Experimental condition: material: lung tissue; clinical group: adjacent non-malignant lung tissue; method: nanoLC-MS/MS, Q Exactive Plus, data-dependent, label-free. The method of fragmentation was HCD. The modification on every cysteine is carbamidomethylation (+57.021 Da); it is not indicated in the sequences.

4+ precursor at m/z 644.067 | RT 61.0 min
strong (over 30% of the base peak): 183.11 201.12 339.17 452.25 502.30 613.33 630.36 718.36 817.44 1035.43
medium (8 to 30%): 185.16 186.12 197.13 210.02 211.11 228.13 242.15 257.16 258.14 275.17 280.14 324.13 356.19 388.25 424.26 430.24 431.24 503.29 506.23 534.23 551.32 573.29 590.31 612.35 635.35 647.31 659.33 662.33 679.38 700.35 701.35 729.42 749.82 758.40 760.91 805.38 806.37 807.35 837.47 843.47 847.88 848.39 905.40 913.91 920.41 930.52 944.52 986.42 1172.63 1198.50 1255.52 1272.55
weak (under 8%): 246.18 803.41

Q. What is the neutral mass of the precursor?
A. 2572.239 Da, from (m/z − 1.00728) × 4.

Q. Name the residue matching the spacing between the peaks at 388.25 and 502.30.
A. The spacing of 114.05 matches asparagine (N), whose residue mass is 114.04.

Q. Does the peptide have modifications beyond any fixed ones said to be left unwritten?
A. No modification to report.

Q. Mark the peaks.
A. y2+ 275.17 | y3+ 388.25 | y4+ 502.30 | y5+ 630.36 | y6+ 729.42 | y7+ 843.47 | y8+ 944.52 | y10+ 1172.63 | y12++ 679.38 | y13++ 760.91 | y2-H2O+ 257.16 | y2-NH3+ 258.14 | y5-NH3+ 613.33 | b2-H2O+ 211.11 | b5-H2O+ 534.23 | b6-H2O+ 647.31 | b8-H2O+ 805.38 | b9-H2O+ 920.41 | b10-H2O+ 1035.43 | b11-H2O+ 1198.50 | b12-H2O+ 1255.52 | b14-H2O++ 749.82 | b15-H2O++ 806.37 | b17-H2O++ 913.91 | a2+ 201.12 | int(GK) 186.12 | int(VQ) 228.13 | int(LQ) 242.15 | int(EGH) 324.13 | int(QNL) 356.19

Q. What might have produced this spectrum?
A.
#1 EVEGHLASDDYGKDLTNVQNLQK - 0.99

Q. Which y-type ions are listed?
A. y2, y3, y4, y5, y6, y7, y8, y10, y12 and y13.

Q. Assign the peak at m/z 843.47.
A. Peak at m/z 843.47, assigned y7+: the last 7 residues (NVQNLQK), charge 1+.

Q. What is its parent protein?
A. Spectrin alpha chain, non-erythrocytic 1 (SPTAN1, Q13813), residues 696 to 718.